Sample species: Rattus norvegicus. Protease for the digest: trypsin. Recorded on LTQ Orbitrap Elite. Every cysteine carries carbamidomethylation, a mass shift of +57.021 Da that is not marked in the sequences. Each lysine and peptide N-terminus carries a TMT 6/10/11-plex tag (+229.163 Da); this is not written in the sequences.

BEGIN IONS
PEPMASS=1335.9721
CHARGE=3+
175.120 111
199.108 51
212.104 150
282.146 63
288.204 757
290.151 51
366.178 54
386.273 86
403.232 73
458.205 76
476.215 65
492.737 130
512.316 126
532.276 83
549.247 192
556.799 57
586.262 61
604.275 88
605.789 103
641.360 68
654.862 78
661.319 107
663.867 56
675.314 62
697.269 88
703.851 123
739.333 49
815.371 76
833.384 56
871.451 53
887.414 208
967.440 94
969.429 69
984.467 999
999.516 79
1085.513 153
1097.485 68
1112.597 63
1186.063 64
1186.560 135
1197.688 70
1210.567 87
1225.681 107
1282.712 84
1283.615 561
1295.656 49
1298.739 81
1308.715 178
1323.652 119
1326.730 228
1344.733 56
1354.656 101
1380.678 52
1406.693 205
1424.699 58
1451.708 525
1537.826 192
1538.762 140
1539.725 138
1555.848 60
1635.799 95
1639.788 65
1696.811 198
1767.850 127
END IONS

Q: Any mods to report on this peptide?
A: Yes; phosphorylation on S3.

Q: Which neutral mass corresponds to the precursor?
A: Subtract 1.00728 from the m/z and multiply the result by 3: 4004.894 Da.

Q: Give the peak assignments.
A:
y1 +R 175.120
y2 +L 288.204
y3 +D 403.232
y4 +E 532.276
y5 +E 661.319
y7 +PE 887.414
y8 +P 984.467
y8²⁺ 492.737
y9 +T 1085.513
y10 +T 1186.560
y11 +P 1283.615
y12 +A 1354.656
y13 +P 1451.708
y15 +TS 1639.788
y16 +G 1696.811
y17 +A 1767.850
y23²⁺ 1186.063
b1 +R 386.273
b4 +GS[+79.9663]E 739.333
b6 +TE 969.429
b7 +Q 1097.485
b7²⁺ 549.247
b8 +L 1210.567
b8²⁺ 605.789
b9 +L 1323.652
b10 +T 1424.699
b12 +PN 1635.799
y8-NH3 967.440
b3-H3PO4 512.316
b4-H3PO4 641.360
b6-H3PO4 871.451
b6-H2O²⁺ 476.215
b7-H3PO4 999.516
b8-H3PO4 1112.597
b8-H3PO4²⁺ 556.799
b9-H3PO4 1225.681
b10-H3PO4 1326.730
b10-H2O 1406.693
b10-H3PO4²⁺ 663.867
b10-H2O²⁺ 703.851
b12-H3PO4 1537.826
a9 1295.656
int. TP 199.108
int. PN 212.104
int. PNPG 366.178
int. PNPGYG 586.262
int. PGYGTQ 604.275
int. PPEEED 697.269

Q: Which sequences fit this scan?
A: RGS[+79.9663]ETEQLLTPNPGYGTQAGTSPAPTTPPEEEDLR [firm, 98%]

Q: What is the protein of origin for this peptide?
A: Mucolipin TRP cation channel 1 (Mcoln1, D3ZRF9), residues 8 to 42.

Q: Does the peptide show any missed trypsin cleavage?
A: 1: after R1.

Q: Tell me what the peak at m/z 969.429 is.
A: m/z: 969.429 | Ion: b6 | Description: the first 6 residues (RGSETE), charge 1+

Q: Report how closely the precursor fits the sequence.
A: The error is +2.5 ppm relative to the theoretical m/z of 1335.9687.